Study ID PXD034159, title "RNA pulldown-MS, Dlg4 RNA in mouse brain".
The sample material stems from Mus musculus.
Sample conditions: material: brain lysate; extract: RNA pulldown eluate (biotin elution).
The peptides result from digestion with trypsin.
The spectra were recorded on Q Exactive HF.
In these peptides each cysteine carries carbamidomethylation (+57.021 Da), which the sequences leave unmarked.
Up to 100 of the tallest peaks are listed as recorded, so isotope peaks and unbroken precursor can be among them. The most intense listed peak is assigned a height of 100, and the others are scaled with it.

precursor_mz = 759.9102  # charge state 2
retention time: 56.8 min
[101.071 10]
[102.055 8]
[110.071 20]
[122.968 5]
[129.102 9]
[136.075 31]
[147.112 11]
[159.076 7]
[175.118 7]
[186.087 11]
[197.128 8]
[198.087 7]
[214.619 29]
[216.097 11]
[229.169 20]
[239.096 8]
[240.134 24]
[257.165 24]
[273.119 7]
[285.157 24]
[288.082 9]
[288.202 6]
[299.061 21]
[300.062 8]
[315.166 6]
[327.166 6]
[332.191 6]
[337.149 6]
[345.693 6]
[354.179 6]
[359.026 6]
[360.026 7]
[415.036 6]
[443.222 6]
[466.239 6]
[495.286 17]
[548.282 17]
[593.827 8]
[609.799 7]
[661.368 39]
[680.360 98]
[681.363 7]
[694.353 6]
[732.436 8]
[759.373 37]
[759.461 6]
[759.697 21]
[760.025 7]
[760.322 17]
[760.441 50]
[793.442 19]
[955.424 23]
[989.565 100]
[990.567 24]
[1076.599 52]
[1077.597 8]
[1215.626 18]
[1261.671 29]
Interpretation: ASVGQSPVLPSTTFK (high)
Chemical formula: C68H111N17O22; Theoretical neutral mass: 1517.8090 Da; Cleavages seen: 8 of 14; Taxon: Mus musculus; Observed mass: 1517.806 Da; Stretches of unproven order: A1-S2, P7-V8, P10-F14
Assignments: y1 = 147.112, y6 = 680.360, y7 = 793.442, y9 = 989.565, y9(2+) = 495.286, y10 = 1076.599, y12 = 1261.671, b2 = 159.076, b4 = 315.166, b5 = 443.222, y1-H2O = 129.102, y11-H2O(2+) = 593.827, b3-H2O = 240.134, internal-GQ = 186.087, internal-PV = 197.128, internal-QS-H2O = 198.087, internal-QS = 216.097, internal-GQS = 273.119, internal-VGQ = 285.157, imm. Q = 101.071, y6 isotope = 681.363, y9 isotope = 990.567, y10 isotope = 1077.597